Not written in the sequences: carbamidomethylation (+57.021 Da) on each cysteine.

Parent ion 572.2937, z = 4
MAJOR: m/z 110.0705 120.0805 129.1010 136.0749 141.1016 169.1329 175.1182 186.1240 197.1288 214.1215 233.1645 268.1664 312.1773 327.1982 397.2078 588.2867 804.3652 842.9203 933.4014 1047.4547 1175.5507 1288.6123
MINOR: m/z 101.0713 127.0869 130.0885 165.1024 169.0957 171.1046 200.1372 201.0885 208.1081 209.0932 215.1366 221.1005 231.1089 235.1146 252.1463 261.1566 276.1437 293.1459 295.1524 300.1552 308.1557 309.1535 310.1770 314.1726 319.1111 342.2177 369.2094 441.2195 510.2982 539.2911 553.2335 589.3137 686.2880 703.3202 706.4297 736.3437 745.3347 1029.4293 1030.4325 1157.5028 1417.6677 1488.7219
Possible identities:
1. NVLFQPVAELKNETDFEHR | 99%
Mods: none | Elemental formula: C102H156N28O32 | Precursor error: +0.7 ppm | Cleavages seen: 15 of 18 | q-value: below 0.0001 | Protein: ATP-dependent 6-phosphofructokinase, platelet type (PFKP, P47859) | Residues: 726-744
Interpreted peaks: 175.12 y1 | 312.18 y2 | 441.22 y3 | 588.29 y4 | 703.32 y5 | 235.11 y5(3+) | 804.37 y6 | 933.40 y7 | 1047.45 y8 | 1175.55 y9 | 1288.61 y10 | 1417.67 y11 | 1488.72 y12 | 842.92 y14(2+) | 214.12 b2 | 327.20 b3 | 295.15 y2-NH3 | 686.29 y5-NH3 | 1029.43 y8-H2O | 1030.43 y8-NH3 | 736.34 y12-NH3(2+) | 310.18 b3-NH3 | 186.12 a2 | 169.13 internal-PV-CO | 197.13 internal-PV | 201.09 internal-AE | 268.17 internal-PVA | 300.16 internal-VAE | 314.17 internal-AEL | 397.21 internal-PVAE | 101.07 immonium Q | 110.07 immonium H | 120.08 immonium F

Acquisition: The specimen is from Oryctolagus cuniculus cuniculus. Recorded for this sample: strain: paternal line R; material: spermatozoa. Proteolysis: trypsin. Data acquired on TripleTOF 5600.